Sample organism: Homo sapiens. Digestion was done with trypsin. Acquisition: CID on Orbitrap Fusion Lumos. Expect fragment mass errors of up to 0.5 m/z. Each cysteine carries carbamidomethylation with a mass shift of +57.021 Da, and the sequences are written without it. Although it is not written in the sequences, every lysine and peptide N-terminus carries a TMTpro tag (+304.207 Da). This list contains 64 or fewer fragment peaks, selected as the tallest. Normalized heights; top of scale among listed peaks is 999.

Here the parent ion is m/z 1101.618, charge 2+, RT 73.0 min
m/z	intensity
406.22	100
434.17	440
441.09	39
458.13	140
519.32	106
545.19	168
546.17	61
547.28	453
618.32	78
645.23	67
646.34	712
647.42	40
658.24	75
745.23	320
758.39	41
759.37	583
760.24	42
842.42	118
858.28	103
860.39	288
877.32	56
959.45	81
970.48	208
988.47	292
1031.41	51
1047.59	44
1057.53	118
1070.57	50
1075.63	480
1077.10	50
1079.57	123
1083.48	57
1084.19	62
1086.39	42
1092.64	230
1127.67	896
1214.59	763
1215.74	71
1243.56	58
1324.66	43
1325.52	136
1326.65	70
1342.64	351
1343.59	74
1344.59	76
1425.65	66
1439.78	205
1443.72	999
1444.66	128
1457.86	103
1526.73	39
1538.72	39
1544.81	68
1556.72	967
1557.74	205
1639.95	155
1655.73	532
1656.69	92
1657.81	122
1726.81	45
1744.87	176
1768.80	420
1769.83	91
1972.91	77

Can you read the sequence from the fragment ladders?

Neutral mass 2201.221 Da (precursor m/z 1101.618, 2+).

y ladder, starting at 19.018 for water plus a proton, read from the C-terminus:
y(n) 458.13: +439.11 = residues left unassigned
y(n) 545.19: +87.06 = S
y(n) 658.24: +113.05 = L/I
y(n) 745.23: +86.99 = S
y(n) 858.28: +113.05 = L/I
y(n) 959.45: +101.17 = T
y(n) 1127.67: +168.22 = perhaps A + P (order unknown)
y(n) 1214.59: +86.92 = S
y(n) 1342.64: +128.05 = Q
y(n) 1443.72: +101.08 = T
y(n) 1556.72: +113.00 = L/I
y(n) 1655.73: +99.01 = V
y(n) 1768.80: +113.07 = L/I
Remainder from the last y ion to MH+: 433.43 = E with the terminal +304.21

Take a proton (1.007) as the start and read the b series from the N-terminus:
b1 434.17: +433.16 = E with the terminal +304.21
b2 547.28: +113.11 = L/I
b3 646.34: +99.06 = V
b4 759.37: +113.03 = L/I
b5 860.39: +101.02 = T
b6 988.47: +128.08 = Q
b7 1075.63: +87.16 = S
b9 1243.56: +167.93 = perhaps A + P (order unknown)
b10 1344.59: +101.03 = T
b11 1457.86: +113.27 = L/I
b12 1544.81: +86.95 = S
b13 1657.81: +113.00 = L/I
b14 1744.87: +87.06 = S
From the end of the b ladder to the whole peptide (MH+, less water): 439.35 = residues left unassigned

From these steps alone: ELVLTQS{167.93}TLSLS{439.11}. Any L could be I.

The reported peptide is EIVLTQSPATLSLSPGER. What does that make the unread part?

167.93 Da is PA, whose residues add up to 168.090.
439.11 Da is PGER, whose residues add up to 439.218.
Calculated mass 2201.223 Da; observed 2201.221 Da.

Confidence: secure
Marked peaks:
  458.13 y(4)
  545.19 y(5)
  658.24 y(6)
  745.23 y(7)
  858.28 y(8)
  959.45 y(9)
  1127.67 y(11)
  1214.59 y(12)
  1342.64 y(13)
  1443.72 y(14)
  1556.72 y(15)
  1655.73 y(16)
  1768.80 y(17)
  434.17 b(1)
  547.28 b(2)
  646.34 b(3)
  759.37 b(4)
  860.39 b(5)
  988.47 b(6)
  1075.63 b(7)
  1243.56 b(9)
  1344.59 b(10)
  1457.86 b(11)
  1544.81 b(12)
  1657.81 b(13)
  1744.87 b(14)
  441.09 y(4)-NH3
  1324.66 y(13)-H2O
  1325.52 y(13)-NH3
  1425.65 y(14)-H2O
  1538.72 y(15)-H2O
  842.42 b(5)-H2O
  970.48 b(6)-H2O
  1057.53 b(7)-H2O
  1439.78 b(11)-H2O
  1526.73 b(12)-H2O
  1639.95 b(13)-H2O
  1726.81 b(14)-H2O
  406.22 a(1)
  519.32 a(2)
  618.32 a(3)
  1047.59 a(7)
  1092.64 parent-H2O++
  546.17 y(5) isotope
  647.42 b(3) isotope
  760.24 b(4) isotope
  1215.74 y(12) isotope
  1343.59 y(13) isotope
  1444.66 y(14) isotope
  1557.74 y(15) isotope
  1656.69 y(16) isotope
  1769.83 y(17) isotope